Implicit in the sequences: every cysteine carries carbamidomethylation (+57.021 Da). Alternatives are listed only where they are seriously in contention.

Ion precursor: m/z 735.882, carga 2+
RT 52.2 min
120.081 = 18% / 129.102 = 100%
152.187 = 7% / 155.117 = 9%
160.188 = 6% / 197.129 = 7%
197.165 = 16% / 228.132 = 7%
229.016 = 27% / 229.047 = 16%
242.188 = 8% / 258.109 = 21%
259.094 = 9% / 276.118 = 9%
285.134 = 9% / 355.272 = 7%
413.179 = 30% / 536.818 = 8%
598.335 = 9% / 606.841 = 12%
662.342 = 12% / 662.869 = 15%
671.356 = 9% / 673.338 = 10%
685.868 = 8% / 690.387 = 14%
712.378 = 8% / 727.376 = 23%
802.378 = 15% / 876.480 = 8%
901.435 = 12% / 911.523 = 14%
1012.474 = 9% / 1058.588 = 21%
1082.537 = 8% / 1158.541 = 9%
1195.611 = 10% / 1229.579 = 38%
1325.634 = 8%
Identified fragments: y10 at 1229.579; y3 at 413.179; precursor-NH3++ at 727.376; b9 at 1058.588; y2-H2O at 258.109; immonium F at 120.081; y6 at 802.378; b8 at 911.523; y7 at 901.435; y5 at 673.338; y8-NH3 at 1012.474; y2-NH3 at 259.094; y9 at 1158.541; FH internal at 285.134; y2 at 276.118; b10++ at 598.335; b2 at 242.188; y11-NH3 at 1325.634
Possible sequences: {"KIAEQVEIFHQE": "almost certain, 99%"}
Molecular formula: C66H103N17O21
Monoisotopic mass: 1469.7514 Da
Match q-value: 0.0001
Organism: Homo sapiens
Observed mass: 1469.749 Da

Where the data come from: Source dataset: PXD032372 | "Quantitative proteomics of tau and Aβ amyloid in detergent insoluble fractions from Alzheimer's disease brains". This one is from Homo sapiens. The sample: material: frontal cortex; clinical group: Alzheimer's disease. Protein cleavage by Lys-N. Spectra were acquired by HCD fragmentation; the instrument was Orbitrap Eclipse.